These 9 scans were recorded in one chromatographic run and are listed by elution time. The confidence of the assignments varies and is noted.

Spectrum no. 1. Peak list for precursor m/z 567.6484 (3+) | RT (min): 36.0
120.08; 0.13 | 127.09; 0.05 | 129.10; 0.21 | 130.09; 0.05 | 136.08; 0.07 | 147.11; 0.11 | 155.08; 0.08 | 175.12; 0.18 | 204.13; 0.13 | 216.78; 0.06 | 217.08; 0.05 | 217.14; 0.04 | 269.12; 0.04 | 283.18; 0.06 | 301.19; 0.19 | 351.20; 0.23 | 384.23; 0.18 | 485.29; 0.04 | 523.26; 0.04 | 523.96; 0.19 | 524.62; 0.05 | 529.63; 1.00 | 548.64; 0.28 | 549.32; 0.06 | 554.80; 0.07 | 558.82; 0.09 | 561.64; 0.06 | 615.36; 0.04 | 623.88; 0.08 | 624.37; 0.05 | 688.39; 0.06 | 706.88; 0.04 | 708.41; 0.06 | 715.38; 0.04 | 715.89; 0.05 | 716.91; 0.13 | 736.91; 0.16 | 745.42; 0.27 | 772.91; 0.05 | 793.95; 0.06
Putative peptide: GGPGGELPRGPAGLGPRR (fairly confident, 90%)
Calculated monoisotopic mass: 1699.9230 Da
Mass error: +0.2 ppm
Backbone bonds with an ion: 8 of 17
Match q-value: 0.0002
From protein: Eukaryotic translation initiation factor 4 gamma 1 (Eif4g1, Q6NZJ6)
Peaks accounted for: {"y1": 175.12, "b4": 269.12, "y4": 485.29, "y16(3+)": 529.63, "y17(3+)": 548.64, "y11-NH3(2+)": 558.82, "parent-H2O(3+)": 561.64, "y12-NH3(2+)": 615.36, "y12(2+)": 623.88, "y13(2+)": 688.39, "y14-NH3(2+)": 708.41, "y14(2+)": 716.91, "y15-NH3(2+)": 736.91, "y15(2+)": 745.42, "y16(2+)": 793.95}

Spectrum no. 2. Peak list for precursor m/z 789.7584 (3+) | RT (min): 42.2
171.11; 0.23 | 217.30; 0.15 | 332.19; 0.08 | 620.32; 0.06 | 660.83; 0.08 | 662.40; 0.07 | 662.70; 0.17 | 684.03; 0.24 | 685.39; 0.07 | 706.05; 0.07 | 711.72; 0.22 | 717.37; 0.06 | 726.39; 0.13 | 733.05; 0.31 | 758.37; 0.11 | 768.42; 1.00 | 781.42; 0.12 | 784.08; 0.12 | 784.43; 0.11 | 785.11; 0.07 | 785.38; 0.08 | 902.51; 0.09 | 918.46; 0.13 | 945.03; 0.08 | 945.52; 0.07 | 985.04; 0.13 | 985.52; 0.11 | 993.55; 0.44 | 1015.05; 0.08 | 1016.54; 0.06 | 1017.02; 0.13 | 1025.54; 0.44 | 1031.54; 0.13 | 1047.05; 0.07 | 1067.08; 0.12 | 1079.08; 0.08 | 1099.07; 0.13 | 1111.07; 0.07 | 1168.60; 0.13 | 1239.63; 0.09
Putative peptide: AVFPSIVGRPRHQGVM(+15.99)VGMGQK (doubtful, 30%); alternatively AVFPSIVGRPRHQGVMVGM(+15.99)GQK (doubtful, 25%)
Peaks accounted for for the leading candidate: {"b2": 171.11, "y3": 332.19, "y19(3+)": 684.03, "y20(3+)": 733.05, "parent-CH4SO(3+)": 768.42, "parent-NH3(3+)": 784.08, "y19-CH4SO(2+)": 993.55, "y19-H2O(2+)": 1016.54, "y19-NH3(2+)": 1017.02, "y19(2+)": 1025.54, "b20(2+)": 1047.05, "y20-CH4SO(2+)": 1067.08, "y20(2+)": 1099.07, "b21(2+)": 1111.07}

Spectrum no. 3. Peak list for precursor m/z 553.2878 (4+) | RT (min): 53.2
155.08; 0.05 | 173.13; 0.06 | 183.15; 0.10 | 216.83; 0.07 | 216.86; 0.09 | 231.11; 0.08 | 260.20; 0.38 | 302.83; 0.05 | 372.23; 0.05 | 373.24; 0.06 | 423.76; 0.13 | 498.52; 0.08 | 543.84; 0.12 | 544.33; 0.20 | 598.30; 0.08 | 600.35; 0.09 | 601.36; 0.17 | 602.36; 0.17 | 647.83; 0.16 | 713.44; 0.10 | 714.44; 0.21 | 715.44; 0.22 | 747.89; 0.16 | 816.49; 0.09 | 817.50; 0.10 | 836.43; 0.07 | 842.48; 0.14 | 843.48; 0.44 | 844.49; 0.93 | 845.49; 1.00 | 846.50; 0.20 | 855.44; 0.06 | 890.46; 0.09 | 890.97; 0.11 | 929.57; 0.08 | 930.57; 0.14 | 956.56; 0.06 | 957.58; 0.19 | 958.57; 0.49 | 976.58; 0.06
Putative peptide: YGPIADVSIVYDQQSRRSR (tentative, 60%)
Peaks accounted for: {"y9(2+)": 598.30, "y10(2+)": 647.83, "y12(2+)": 747.89, "y15(2+)": 890.46}

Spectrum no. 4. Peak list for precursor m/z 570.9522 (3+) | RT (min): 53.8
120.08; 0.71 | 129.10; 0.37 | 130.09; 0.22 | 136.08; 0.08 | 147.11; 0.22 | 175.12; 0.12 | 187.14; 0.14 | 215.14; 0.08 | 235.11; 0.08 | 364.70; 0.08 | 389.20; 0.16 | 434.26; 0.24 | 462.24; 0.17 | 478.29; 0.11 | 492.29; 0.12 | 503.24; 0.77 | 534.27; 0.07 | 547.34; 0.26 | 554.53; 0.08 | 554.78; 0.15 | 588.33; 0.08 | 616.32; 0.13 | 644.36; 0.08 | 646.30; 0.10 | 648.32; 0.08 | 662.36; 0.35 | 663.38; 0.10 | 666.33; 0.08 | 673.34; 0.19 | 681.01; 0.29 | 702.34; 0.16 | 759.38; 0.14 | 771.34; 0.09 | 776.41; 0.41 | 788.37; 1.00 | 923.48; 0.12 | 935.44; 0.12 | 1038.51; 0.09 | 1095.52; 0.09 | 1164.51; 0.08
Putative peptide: RTMNLGDFNDIMRK (confident, 99%)
Calculated monoisotopic mass: 1709.8341 Da
Mass error: +0.4 ppm
Backbone bonds with an ion: 10 of 13
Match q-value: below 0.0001
From protein: Trinucleotide repeat-containing gene 6B protein (Tnrc6b, Q8BKI2)
Peaks accounted for: {"immonium F": 120.08, "y1-H2O": 129.10, "y1-NH3": 130.09, "y1": 147.11, "b3": 389.20, "y3": 434.26, "y7(2+)": 462.24, "b4": 503.24, "y4": 547.34, "a5": 588.33, "b5": 616.32, "y5-H2O": 644.36, "y5": 662.36, "b6": 673.34, "y6-NH3": 759.38, "b7-NH3": 771.34, "y6": 776.41, "b7": 788.37, "y7": 923.48, "b8": 935.44, "y8": 1038.51, "y9": 1095.52, "b10": 1164.51}

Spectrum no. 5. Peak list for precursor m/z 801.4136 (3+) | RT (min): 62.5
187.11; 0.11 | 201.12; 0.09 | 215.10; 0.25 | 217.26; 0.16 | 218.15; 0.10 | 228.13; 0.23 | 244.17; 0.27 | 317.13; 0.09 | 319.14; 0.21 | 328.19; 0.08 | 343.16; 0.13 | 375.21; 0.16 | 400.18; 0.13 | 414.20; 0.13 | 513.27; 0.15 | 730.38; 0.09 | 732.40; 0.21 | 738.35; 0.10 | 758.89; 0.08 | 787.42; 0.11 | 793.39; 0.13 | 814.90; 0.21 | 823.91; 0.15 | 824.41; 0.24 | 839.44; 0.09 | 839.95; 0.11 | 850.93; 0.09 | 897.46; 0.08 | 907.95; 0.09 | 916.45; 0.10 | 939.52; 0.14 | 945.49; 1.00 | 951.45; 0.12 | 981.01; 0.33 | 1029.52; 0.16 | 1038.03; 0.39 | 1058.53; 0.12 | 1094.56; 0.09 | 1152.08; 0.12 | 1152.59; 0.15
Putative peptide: VDINAPDVDVRGPDWHLKMPK (confident, 99%)
Calculated monoisotopic mass: 2401.2212 Da
Mass error: -0.9 ppm
Backbone bonds with an ion: 11 of 20
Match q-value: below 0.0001
From protein: AHNAK nucleoprotein (Ahnak, E9Q616)
Peaks accounted for: {"a2": 187.11, "b2": 215.10, "int(IN)": 228.13, "y2": 244.17, "b3": 328.19, "int(DIN)": 343.16, "y3": 375.21, "int(DINA)": 414.20, "b5": 513.27, "y12(2+)": 732.40, "b8": 824.41, "y14(2+)": 839.44, "y14(2+) 13C": 839.95, "y7": 939.52, "y16(2+)": 945.49, "y17(2+)": 981.01, "y18-NH3(2+)": 1029.52, "y18(2+)": 1038.03, "y19(2+)": 1094.56, "y20(2+)": 1152.08}

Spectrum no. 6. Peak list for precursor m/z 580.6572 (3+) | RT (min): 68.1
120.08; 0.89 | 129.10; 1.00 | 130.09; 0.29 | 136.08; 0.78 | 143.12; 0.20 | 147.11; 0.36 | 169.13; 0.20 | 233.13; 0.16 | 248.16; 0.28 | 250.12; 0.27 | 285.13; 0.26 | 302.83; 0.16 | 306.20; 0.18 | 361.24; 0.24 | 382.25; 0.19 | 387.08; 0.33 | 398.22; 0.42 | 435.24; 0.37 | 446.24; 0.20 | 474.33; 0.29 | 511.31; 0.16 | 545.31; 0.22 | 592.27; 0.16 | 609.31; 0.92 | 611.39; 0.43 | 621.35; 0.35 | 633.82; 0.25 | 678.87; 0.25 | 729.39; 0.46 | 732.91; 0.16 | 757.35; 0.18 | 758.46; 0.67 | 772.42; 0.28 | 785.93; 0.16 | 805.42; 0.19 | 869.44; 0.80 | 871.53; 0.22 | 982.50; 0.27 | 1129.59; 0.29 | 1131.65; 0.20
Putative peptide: KGLM(+15.99)YPYIFHILTK (confident, 99%)
Calculated monoisotopic mass: 1738.9480 Da
Mass error: +1.0 ppm
Backbone bonds with an ion: 9 of 13
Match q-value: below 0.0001
From protein: Constitutive coactivator of PPAR-gamma-like protein 1 (FAM120A, Q6A0A9)
Peaks accounted for: {"immonium F": 120.08, "y1-H2O": 129.10, "y1-NH3": 130.09, "immonium Y": 136.08, "y1": 147.11, "y2": 248.16, "y5(2+)": 306.20, "y3": 361.24, "b4-CH4SO": 382.25, "int(IFH)": 398.22, "b4": 446.24, "y4": 474.33, "b5-CH4SO": 545.31, "b5-NH3": 592.27, "b5": 609.31, "y5": 611.39, "b10(2+)": 633.82, "y6": 758.46, "b7-CH4SO": 805.42, "b7": 869.44, "y7": 871.53, "b8": 982.50, "b9": 1129.59, "y9": 1131.65}

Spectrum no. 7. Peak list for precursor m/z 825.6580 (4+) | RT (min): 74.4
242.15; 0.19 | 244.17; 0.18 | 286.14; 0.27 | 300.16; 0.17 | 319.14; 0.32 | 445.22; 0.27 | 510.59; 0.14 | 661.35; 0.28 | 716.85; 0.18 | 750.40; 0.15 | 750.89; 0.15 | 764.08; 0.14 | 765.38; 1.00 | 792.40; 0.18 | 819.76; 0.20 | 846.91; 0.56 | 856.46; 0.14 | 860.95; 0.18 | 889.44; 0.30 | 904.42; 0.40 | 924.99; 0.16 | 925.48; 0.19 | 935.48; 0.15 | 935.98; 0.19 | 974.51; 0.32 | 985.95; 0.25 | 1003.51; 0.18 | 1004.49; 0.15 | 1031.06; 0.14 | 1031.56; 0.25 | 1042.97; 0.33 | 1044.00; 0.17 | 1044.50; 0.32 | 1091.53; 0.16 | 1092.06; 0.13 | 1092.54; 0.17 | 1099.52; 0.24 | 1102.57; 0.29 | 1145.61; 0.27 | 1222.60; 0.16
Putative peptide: GLDVEDVKFVINYDYPNSSEDYVHRIGR (fairly confident, 90%)
Calculated monoisotopic mass: 3298.5895 Da
Mass error: +4.1 ppm
Backbone bonds with an ion: 9 of 27
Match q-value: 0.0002
From protein: Probable ATP-dependent RNA helicase DDX17 (Ddx17, Q501J6)
Peaks accounted for: {"b3": 286.14, "y13(3+)": 510.59, "y12(2+)": 716.85, "y13(2+)": 765.38, "y14(2+)": 846.91, "y15(2+)": 904.42, "y16(2+)": 985.95, "b9": 1003.51, "y17(2+)": 1042.97, "y18(2+)": 1099.52, "b10": 1102.57}

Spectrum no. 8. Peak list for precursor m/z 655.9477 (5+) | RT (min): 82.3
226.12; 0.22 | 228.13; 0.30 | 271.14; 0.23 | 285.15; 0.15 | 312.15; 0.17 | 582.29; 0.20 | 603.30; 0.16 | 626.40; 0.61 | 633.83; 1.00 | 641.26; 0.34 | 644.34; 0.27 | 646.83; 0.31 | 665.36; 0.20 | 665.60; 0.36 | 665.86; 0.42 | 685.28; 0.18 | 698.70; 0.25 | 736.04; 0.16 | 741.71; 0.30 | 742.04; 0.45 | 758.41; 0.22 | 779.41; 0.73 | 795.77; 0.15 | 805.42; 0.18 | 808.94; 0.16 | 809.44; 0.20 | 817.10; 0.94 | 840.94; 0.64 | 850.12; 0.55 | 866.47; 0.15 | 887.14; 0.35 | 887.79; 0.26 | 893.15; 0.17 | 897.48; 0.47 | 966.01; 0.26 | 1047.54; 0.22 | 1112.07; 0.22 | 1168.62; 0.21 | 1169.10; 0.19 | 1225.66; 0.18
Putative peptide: ESIGNVQVLLEYHIAYLKEVEQLRM(+15.99)ER (fairly confident, 90%)
Calculated monoisotopic mass: 3274.7020 Da
Mass error: +0.0 ppm
Backbone bonds with an ion: 10 of 26
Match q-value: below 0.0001
From protein: RNA-binding protein FXR1 (Fxr1, Q61584)
Peaks accounted for: {"int(VQ)": 228.13, "int(GNV)": 271.14, "int(IGN)": 285.15, "b3-H2O": 312.15, "b6-H2O": 582.29, "y9(2+)": 603.30, "y15(3+)": 644.34, "y16(3+)": 698.70, "y17(3+)": 741.71, "y17(3+) 13C": 742.04, "y18(3+)": 779.41, "y12(2+)": 805.42, "y13-CH4SO(2+)": 808.94, "y13-CH4SO(2+) 13C": 809.44, "y19(3+)": 817.10, "y13(2+)": 840.94, "y20(3+)": 850.12, "y14(2+)": 897.48, "y15(2+)": 966.01, "y16(2+)": 1047.54, "y17(2+)": 1112.07, "y18(2+)": 1168.62}

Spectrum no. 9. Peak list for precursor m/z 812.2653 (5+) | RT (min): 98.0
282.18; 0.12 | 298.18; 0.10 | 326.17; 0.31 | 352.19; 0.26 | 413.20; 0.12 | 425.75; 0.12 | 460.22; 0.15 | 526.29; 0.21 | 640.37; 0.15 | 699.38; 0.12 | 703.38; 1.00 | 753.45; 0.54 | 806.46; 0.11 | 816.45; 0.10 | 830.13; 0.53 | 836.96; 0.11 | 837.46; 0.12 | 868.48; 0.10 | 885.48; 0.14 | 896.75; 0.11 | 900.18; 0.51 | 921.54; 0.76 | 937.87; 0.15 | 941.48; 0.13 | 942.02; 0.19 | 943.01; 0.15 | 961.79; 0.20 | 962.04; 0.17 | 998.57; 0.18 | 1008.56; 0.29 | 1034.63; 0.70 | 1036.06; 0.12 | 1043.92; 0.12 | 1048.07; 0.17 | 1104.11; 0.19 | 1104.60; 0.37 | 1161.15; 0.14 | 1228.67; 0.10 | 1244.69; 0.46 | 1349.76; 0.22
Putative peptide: KVPTDVLPALPDIPLPAIHANYRPLPSLELIPSFQPK (fairly confident, 90%)
Calculated monoisotopic mass: 4056.2816 Da
Mass error: +2.1 ppm
Backbone bonds with an ion: 11 of 36
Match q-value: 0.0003
From protein: Elongin-A (Eloa, Q8CB77)
Peaks accounted for: {"int(LPA)": 282.18, "int(VPT)": 298.18, "int(LPD)": 326.17, "y6(2+)": 352.19, "b8(2+)": 425.75, "int(PSFQ)": 460.22, "int(PTDVL)": 526.29, "b6": 640.37, "y6": 703.38, "b7": 753.45, "y7": 816.45, "y22(3+)": 830.13, "y24(3+)": 900.18, "b9": 921.54, "y25(3+)": 937.87, "y27(3+)": 1008.56, "b10": 1034.63, "y19(2+)": 1104.11, "y19(2+) 13C": 1104.60, "y22(2+)": 1244.69, "y24(2+)": 1349.76}

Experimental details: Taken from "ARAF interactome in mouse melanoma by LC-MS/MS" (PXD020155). In terms of species, the sample is from Mus musculus. Conditions of this sample: strain: NRAS-mutated mouse melanoma cells; material: cultured melanoma cells; medium: HAM F-12 with 10% fetal bovine serum; extract: anti-ARAF immunoprecipitation, on-bead tryptic digest. Proteolytic enzyme: trypsin. The peptide ions were fragmented by HCD; the mass spectrometer was Q Exactive HF-X.